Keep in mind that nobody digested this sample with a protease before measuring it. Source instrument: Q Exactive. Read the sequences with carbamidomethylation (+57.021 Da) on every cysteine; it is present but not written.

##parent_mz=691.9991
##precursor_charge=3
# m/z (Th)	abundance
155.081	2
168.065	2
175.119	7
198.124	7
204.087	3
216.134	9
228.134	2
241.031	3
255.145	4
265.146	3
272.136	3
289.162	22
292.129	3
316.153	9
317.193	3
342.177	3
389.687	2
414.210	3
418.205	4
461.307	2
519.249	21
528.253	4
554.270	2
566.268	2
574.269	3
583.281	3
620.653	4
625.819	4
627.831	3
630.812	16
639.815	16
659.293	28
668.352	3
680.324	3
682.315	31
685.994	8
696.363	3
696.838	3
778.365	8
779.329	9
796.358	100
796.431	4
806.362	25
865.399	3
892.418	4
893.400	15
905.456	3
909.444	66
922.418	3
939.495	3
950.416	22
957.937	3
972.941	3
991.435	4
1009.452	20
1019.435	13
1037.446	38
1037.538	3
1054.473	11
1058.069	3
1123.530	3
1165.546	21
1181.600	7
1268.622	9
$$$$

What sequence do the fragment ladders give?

The precursor at m/z 691.9991, charge 3+, has a neutral mass of 2072.975 Da.

The y series goes from the C-terminus, and its starting value is water plus a proton (19.018):
y1 175.119: +156.101 = R
y2 289.162: +114.043 = N
y3 418.205: +129.043 = E
y4 519.249: +101.044 = T
y5 682.315: +163.066 = Y
y6 796.358: +114.043 = N
y7 909.444: +113.086 = L/I
y8 1037.538: +128.094 = K
y10 1181.600: +144.062 = a gap that may be G + S (this step gives no order)
y11 1268.622: +87.022 = S
Gap between the last y ion and the whole peptide (MH+): 805.36 = an unread stretch

b ions read from the N-terminal end; the starting point is a proton (1.007):
b? 414.210: +413.203 = an unread stretch
b? 528.253: +114.043 = N
b? 659.293: +131.040 = M
b? 806.362: +147.069 = F
b? 893.400: +87.038 = S
b? 950.416: +57.016 = G
b? 1037.446: +87.030 = S
b? 1165.546: +128.100 = K

Putting the steps together: <gap 413.203>NMFSGSKLNYTENR. This is not a full sequence. I and L are not distinguished.

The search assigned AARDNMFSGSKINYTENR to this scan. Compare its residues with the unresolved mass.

The gap of 413.203 is AARD, calculated 413.202.
The peptide's calculated mass is 2072.970 Da.

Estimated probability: 99%
Fragment matches: y6 796.358; y7 909.444; b10 1037.446; y5 682.315; b6 659.293; b7 806.362; y2 289.162; b9 950.416; y4 519.249; b11 1165.546; a10 1009.452; b12-H2O++ 630.812; b12++ 639.815; b8 893.400; b10-H2O 1019.435; SK internal 216.134; y6-NH3 779.329; y11 1268.622; b14++ 778.365; precursor-H2O+++ 685.994; SK-H2O internal 198.124; y1 175.119; y10 1181.600; y3 418.205; b5 528.253; y7-NH3 892.418; b11++ 583.281; a8 865.399; b13++ 696.838; b4 414.210; b11-H2O++ 574.269; y8 1037.538; FSG internal 292.129; a9 922.418; y16-NH3++ 957.937; y2-NH3 272.136; y9-NH3++ 554.270; IN internal 228.134